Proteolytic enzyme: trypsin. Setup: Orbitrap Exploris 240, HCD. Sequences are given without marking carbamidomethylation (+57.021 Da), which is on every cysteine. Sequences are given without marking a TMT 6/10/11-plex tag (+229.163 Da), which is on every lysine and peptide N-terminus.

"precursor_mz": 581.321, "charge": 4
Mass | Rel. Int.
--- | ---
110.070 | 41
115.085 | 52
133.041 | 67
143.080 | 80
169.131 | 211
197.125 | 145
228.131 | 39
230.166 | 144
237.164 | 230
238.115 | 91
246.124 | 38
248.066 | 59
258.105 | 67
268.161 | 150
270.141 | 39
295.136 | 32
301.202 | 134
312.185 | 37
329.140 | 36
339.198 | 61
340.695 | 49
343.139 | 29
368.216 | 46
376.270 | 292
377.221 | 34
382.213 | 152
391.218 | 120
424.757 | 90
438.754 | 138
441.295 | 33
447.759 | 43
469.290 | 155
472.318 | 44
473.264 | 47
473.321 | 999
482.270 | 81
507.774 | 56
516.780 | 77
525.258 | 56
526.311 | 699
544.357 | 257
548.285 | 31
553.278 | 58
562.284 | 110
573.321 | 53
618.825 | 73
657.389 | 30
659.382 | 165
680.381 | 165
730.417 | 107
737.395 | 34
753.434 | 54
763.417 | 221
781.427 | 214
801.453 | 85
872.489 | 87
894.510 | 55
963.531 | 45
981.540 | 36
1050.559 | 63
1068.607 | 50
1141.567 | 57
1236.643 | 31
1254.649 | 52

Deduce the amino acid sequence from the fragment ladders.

With a charge of 4+, the precursor at m/z 581.321 amounts to 2321.255 Da as a neutral molecule.

y ions: C-terminus first, starting mass water plus a proton (19.018):
y1 376.270: +357.252 = K(+229.16)
y2 473.321: +97.051 = P
y3 544.357: +71.036 = A
y4 659.382: +115.025 = D
y5 730.417: +71.035 = A
y6 801.453: +71.036 = A
y7 872.489: +71.036 = A
y9 1068.607: +196.118 = a gap consistent with P + V
The last y ion falls 1253.66 short of MH+, which corresponds to an unassigned stretch

We read the b series from the N-terminus, starting from a proton (1.007):
b1 301.202: +300.195 = A with the terminal +229.16
b3 469.290: +168.088 = a gap consistent with A + P
b4 526.311: +57.021 = G
b6 680.381: +154.070 = a gap consistent with G + P
b7 781.427: +101.046 = T
b8 894.510: +113.083 = L/I
b9 981.540: +87.030 = S
b10 1141.567: +160.027 = C(+57.02)
b11 1254.649: +113.082 = L/I

What the steps support is A[168.088]G[154.070]TLSCL[196.118]AAADAPK; they leave the rest open. Any L could be I.

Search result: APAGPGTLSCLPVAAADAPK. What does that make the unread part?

The gap of 168.088 is PA, calculated 168.090.
The gap of 154.070 is PG, calculated 154.074.
The gap of 196.118 is PV, calculated 196.121.
Its calculated mass is 2321.282 Da, and the precursor gives 2321.255.

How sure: 99%
Explained peaks:
mz,ion
473.32,y2
526.31,b4
376.27,y1
544.36,y3
237.16,y2^2
763.42,b7-H2O
781.43,b7
169.13,int(PV-CO)
659.38,y4
680.38,b6
469.29,b3
268.16,int(PVA)
197.13,int(PV)
230.17,whole tag
301.20,b1
730.42,y5
872.49,y7
801.45,y6
143.08,int(AA)
258.11,int(AAD)
133.04,C(cam) immonium
339.20,int(PVAA)
248.07,int(SC)
1141.57,b10
525.26,int(PVAAAD)
894.51,b8
753.43,a7
1254.65,b11
115.09,int(AA-CO)
1068.61,y9
963.53,b9-H2O
329.14,int(AAAD)
981.54,b9
441.30,a3
1236.64,b11-H2O